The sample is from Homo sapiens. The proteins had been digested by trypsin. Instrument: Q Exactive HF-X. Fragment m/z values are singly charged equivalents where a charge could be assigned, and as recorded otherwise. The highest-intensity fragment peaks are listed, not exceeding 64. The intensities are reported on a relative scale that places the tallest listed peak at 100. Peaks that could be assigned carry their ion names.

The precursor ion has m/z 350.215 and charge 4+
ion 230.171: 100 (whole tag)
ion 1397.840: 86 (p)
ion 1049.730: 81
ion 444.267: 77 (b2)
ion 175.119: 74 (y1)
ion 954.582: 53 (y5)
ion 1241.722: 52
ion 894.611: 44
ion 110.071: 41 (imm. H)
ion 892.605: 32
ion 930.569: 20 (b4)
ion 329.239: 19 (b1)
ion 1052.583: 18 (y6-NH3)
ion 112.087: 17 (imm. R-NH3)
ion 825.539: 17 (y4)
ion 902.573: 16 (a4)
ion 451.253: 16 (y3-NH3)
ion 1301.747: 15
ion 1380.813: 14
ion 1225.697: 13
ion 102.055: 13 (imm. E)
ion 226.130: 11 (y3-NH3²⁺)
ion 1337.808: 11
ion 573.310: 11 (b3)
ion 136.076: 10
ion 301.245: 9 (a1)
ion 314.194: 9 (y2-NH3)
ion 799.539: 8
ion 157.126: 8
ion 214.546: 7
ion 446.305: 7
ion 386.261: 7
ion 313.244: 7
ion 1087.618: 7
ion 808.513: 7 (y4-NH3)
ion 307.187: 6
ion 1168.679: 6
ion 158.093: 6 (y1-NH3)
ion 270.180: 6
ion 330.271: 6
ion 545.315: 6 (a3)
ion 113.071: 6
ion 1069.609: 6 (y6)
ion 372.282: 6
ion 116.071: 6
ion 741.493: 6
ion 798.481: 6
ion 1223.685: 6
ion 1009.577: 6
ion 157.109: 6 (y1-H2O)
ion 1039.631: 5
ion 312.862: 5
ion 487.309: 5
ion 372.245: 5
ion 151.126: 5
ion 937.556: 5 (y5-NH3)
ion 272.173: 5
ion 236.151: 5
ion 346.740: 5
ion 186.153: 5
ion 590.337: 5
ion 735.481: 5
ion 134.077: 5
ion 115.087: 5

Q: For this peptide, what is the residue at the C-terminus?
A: Arginine [R].

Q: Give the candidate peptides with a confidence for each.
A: [TMT6plex]-VDEK[TMT6plex]HRR (secure)

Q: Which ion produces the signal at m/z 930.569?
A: Assignment for m/z 930.569: b4, i.e. the first 4 residues (VDEK), charge 1+.

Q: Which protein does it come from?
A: Hydroxymethylglutaryl-CoA synthase, cytoplasmic (HMGCS1, Q01581), residues 458 to 464.

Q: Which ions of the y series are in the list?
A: y1, y4, y5 and y6.